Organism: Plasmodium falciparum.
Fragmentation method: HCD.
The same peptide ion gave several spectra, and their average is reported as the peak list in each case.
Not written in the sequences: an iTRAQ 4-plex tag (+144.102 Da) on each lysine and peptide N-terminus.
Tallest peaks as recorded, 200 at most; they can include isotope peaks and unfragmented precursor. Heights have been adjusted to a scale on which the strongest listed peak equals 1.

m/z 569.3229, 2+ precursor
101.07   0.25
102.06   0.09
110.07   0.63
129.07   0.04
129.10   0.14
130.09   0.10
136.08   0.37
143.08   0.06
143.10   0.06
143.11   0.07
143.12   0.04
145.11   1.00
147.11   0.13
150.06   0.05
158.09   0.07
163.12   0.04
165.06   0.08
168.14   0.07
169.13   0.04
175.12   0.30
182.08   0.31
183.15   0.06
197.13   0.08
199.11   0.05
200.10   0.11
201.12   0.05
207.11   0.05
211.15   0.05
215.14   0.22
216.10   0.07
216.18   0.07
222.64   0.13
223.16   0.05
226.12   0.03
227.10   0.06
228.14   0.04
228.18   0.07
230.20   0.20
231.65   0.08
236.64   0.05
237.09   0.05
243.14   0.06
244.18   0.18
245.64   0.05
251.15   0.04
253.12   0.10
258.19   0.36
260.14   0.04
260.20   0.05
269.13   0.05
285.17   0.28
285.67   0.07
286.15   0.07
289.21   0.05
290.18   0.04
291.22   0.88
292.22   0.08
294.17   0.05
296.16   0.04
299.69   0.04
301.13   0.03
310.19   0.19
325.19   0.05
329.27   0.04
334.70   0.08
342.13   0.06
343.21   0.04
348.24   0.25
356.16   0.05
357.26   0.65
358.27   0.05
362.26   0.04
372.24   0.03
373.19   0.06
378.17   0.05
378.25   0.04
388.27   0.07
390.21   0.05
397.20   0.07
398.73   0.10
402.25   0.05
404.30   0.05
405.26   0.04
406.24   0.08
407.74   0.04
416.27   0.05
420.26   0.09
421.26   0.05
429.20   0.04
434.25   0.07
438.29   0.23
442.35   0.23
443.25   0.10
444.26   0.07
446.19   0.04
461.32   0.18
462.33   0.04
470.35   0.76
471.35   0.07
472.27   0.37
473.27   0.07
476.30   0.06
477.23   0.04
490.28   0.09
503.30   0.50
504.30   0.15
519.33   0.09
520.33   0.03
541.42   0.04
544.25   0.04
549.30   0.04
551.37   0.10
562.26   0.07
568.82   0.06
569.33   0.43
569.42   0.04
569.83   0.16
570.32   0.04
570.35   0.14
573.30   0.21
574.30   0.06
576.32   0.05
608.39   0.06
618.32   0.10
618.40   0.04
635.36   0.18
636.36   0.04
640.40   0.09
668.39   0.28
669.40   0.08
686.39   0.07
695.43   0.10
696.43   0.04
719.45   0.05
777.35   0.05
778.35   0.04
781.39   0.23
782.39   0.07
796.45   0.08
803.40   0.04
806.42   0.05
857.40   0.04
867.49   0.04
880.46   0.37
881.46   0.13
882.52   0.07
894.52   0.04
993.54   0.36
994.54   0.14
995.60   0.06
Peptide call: IVYDLSQR (very high)
Modifications: only the fixed ones
Molecular formula: C48[13C]3H84N13[15N]O15
Monoisotopic mass: 1136.6312 Da
Share of listed intensity explained: 34%
Bond coverage: 6 of 7
Order not fixed by the main ion series: S6-Q7
Assignments: 101.07 imm(Q), 136.08 imm(Y), 145.11 whole tag, 158.09 y(1)-NH3, 175.12 y(1), 230.20 a(1), 258.19 b(1), 285.17 y(2)-H2O, 286.15 y(2)-NH3, 329.27 a(2), 357.26 b(2), 358.27 b(2) M+1, 373.19 y(3)-NH3, 378.17 int. VYD, 390.21 y(3), 503.30 y(4), 504.30 y(4) M+1, 569.33 prec^2+, 569.83 prec^2+ M+1, 618.32 y(5), 635.36 b(4), 636.36 b(4) M+1, 781.39 y(6), 782.39 y(6) M+1, 880.46 y(7), 881.46 y(7) M+1